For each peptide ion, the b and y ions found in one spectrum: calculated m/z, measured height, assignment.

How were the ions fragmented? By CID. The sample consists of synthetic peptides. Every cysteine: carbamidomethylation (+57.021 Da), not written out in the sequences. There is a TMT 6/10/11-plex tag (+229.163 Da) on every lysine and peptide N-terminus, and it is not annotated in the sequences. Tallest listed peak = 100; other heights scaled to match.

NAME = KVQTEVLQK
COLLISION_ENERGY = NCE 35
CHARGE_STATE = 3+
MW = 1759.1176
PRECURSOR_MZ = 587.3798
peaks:
294.218 6 (b_1^2+)
343.752 7 (b_2^2+)
358.747 1 (y_4^2+)
376.276 41 (y_1)
407.781 21 (b_3^2+)
458.305 15 (b_4^2+)
473.792 11 (y_6^2+)
504.334 28 (y_2)
522.826 87 (b_5^2+)
537.821 18 (y_7^2+)
572.361 100 (b_6^2+)
617.418 31 (y_3)
628.903 30 (b_7^2+)
686.497 3 (b_2)
692.932 15 (b_8^2+)
716.487 17 (y_4)
814.555 3 (b_3)
845.529 6 (y_5)
915.603 1 (b_4)
946.577 7 (y_6)
1044.645 3 (b_5)
1074.636 3 (y_7)
1143.714 3 (b_6)
1173.704 3 (y_8)
1256.798 3 (b_7)
//

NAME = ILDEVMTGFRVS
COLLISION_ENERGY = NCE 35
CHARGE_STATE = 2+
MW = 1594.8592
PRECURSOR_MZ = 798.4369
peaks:
343.254 16 (b_1)
361.219 2 (y_3)
456.338 12 (b_2)
508.288 2 (y_4)
565.309 5 (y_5)
570.771 4 (y_10^2+)
571.365 79 (b_3)
666.357 8 (y_6)
696.381 100 (b_10^2+)
700.408 37 (b_4)
745.916 21 (b_11^2+)
799.476 4 (b_5)
896.466 22 (y_8)
930.517 18 (b_6)
1025.508 70 (y_9)
1031.564 10 (b_7)
1088.586 8 (b_8)
1140.535 19 (y_10)
1235.654 8 (b_9)
1253.620 26 (y_11)
//

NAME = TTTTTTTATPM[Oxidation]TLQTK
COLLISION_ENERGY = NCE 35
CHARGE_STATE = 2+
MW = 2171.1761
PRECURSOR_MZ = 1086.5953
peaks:
376.276 19 (y_1)
432.266 6 (b_2)
477.323 12 (y_2)
533.313 6 (b_3)
605.382 12 (y_3)
634.361 12 (b_4)
718.466 12 (y_4)
735.409 19 (b_5)
819.514 12 (y_5)
820.442 6 (y_13^2+)
836.456 19 (b_6)
921.490 31 (y_15^2+)
937.504 31 (b_7)
966.549 6 (y_6)
1008.541 56 (b_8)
1063.602 100 (y_7)
1109.589 88 (b_9)
1164.650 31 (y_8)
1235.687 19 (y_9)
1336.734 12 (y_10)
1353.677 6 (b_11)
1437.782 19 (y_11)
1538.830 6 (y_12)
1567.809 6 (b_13)
1695.867 6 (b_14)
1740.925 6 (y_14)
//

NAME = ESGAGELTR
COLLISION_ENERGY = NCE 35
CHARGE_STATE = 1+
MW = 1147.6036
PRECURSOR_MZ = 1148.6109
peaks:
359.213 3 (b_1)
389.251 7 (y_3)
446.245 3 (b_2)
503.266 5 (b_3)
518.293 2 (y_4)
574.303 10 (b_4)
575.315 3 (y_5)
631.325 9 (b_5)
646.352 4 (y_6)
703.373 8 (y_7)
760.367 47 (b_6)
790.405 100 (y_8)
873.452 35 (b_7)
974.499 64 (b_8)
//

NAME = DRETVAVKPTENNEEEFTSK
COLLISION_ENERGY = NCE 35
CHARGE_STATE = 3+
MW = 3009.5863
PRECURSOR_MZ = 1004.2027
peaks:
345.197 17 (b_1)
376.276 13 (y_1)
415.732 4 (b_5^2+)
463.308 19 (y_2)
485.258 4 (y_6^2+)
501.298 11 (b_2)
564.355 19 (y_3)
630.341 9 (b_3)
679.414 100 (b_8^2+)
711.424 49 (y_4)
728.344 13 (y_10^2+)
731.389 6 (b_4)
778.464 11 (b_10^2+)
827.394 6 (y_12^2+)
830.457 13 (b_5)
840.466 38 (y_5)
842.985 40 (b_11^2+)
900.007 36 (b_12^2+)
901.494 26 (b_6)
957.028 45 (b_13^2+)
969.509 49 (y_6)
1006.023 2 (y_13^2+)
1021.550 21 (b_14^2+)
1055.557 19 (y_14^2+)
1086.071 34 (b_15^2+)
1091.076 21 (y_15^2+)
1098.552 15 (y_7)
1140.610 9 (y_16^2+)
1150.592 53 (b_16^2+)
1191.134 19 (y_17^2+)
1212.595 15 (y_8)
1224.126 11 (b_17^2+)
1255.655 26 (y_18^2+)
1274.650 6 (b_18^2+)
1318.166 11 (b_19^2+)
1326.637 43 (y_9)
1333.706 21 (y_19^2+)
1357.820 21 (b_8)
1455.680 9 (y_10)
1556.728 2 (y_11)
1653.781 40 (y_12)
1684.963 4 (b_11)
//

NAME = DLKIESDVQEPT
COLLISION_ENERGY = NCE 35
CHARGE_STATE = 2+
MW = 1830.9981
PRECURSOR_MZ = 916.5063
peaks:
345.197 3 (b_1)
573.288 2 (y_5)
630.366 14 (b_7^2+)
679.900 11 (b_8^2+)
688.315 2 (y_6)
744.411 45 (y_11^2+)
808.451 100 (b_10^2+)
815.539 4 (b_3)
856.977 14 (b_11^2+)
928.623 2 (b_4)
1057.666 4 (b_5)
1144.698 1 (b_6)
1259.725 7 (b_7)
1358.793 7 (b_8)
1486.852 6 (b_9)
1487.815 5 (y_11)
1615.894 7 (b_10)
//

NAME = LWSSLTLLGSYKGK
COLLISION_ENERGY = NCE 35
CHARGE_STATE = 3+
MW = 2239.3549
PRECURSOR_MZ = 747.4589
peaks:
343.254 27 (b_1)
376.276 7 (y_1)
395.781 5 (y_3^2+)
433.297 21 (y_2)
477.313 9 (y_4^2+)
520.829 17 (y_5^2+)
529.334 15 (b_2)
549.340 42 (y_6^2+)
605.882 29 (y_7^2+)
616.366 13 (b_3)
662.424 20 (y_8^2+)
703.398 20 (b_4)
712.948 30 (y_9^2+)
769.490 12 (y_10^2+)
790.555 16 (y_3)
813.006 26 (y_11^2+)
816.482 15 (b_5)
856.522 51 (y_12^2+)
904.540 30 (b_12^2+)
917.529 20 (b_6)
933.050 7 (b_13^2+)
949.561 100 (y_13^2+)
953.618 10 (y_4)
1030.613 15 (b_7)
1040.651 13 (y_5)
1097.672 39 (y_6)
1143.698 13 (b_8)
1200.719 5 (b_9)
1210.756 14 (y_7)
1287.751 3 (b_10)
1323.840 4 (y_8)
1424.888 3 (y_9)
//